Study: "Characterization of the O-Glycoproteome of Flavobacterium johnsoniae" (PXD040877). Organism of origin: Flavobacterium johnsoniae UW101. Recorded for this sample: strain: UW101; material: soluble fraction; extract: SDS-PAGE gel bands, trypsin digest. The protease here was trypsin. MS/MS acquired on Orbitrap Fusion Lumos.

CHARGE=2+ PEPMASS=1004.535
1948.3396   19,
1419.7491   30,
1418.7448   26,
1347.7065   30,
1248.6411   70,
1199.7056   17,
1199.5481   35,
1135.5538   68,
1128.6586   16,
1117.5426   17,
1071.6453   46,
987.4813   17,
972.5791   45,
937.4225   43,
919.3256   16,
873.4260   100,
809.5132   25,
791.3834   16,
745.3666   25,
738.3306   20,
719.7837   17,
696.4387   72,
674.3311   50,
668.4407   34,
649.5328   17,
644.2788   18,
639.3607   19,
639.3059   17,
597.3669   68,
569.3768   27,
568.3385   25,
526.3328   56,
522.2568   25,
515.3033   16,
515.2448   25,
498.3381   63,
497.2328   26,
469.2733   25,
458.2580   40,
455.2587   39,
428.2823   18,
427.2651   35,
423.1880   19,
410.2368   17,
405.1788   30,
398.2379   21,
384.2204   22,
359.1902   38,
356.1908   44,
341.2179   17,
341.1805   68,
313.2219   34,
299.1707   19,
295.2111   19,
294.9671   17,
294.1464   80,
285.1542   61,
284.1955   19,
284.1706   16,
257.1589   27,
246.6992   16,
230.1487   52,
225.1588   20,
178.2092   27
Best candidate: KLAGGVAVLYVGAASEVEM(+15.99)K 0.99
Modifications: oxidation on M19
Chemical formula: C89H150N22O28S
Calculated mass: 2007.0711 Da
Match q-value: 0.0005
Protein match: Chaperonin GroEL (groEL, A5FIV1)
Protein positions: 371-390
Species: Flavobacterium johnsoniae
Observed mass: 2007.055 Da
Termini: one end was not made by the enzyme
Order not shown by the fragments: K1-A3, S15-E16, M19-K20
Assignments: [(225.1588, "b2-NH3"), (230.1487, "y2-CH4SO"), (284.1955, "internal AVL"), (285.1542, "internal AGGV"), (294.1464, "y2"), (295.2111, "b3-H2O"), (299.1707, "internal LAGG"), (313.2219, "b3"), (359.1902, "y3-CH4SO"), (405.1788, "y3-H2O"), (410.2368, "b5-NH3"), (423.1880, "y3"), (427.2651, "b5"), (458.2580, "y4-CH4SO"), (498.3381, "a6"), (522.2568, "y4"), (526.3328, "b6"), (569.3768, "a7"), (597.3669, "b7"), (668.4407, "a8"), (674.3311, "y6-CH4SO"), (696.4387, "b8"), (738.3306, "y6"), (745.3666, "y7-CH4SO"), (809.5132, "b9"), (873.4260, "y9-CH4SO"), (937.4225, "y9"), (972.5791, "b10"), (1071.6453, "b11"), (1128.6586, "b12"), (1135.5538, "y11-CH4SO"), (1199.5481, "y11"), (1199.7056, "b13"), (1248.6411, "y12-CH4SO"), (1347.7065, "y13-CH4SO"), (1418.7448, "y14-CH4SO"), (1419.7491, "y14-CH4SO isotope")]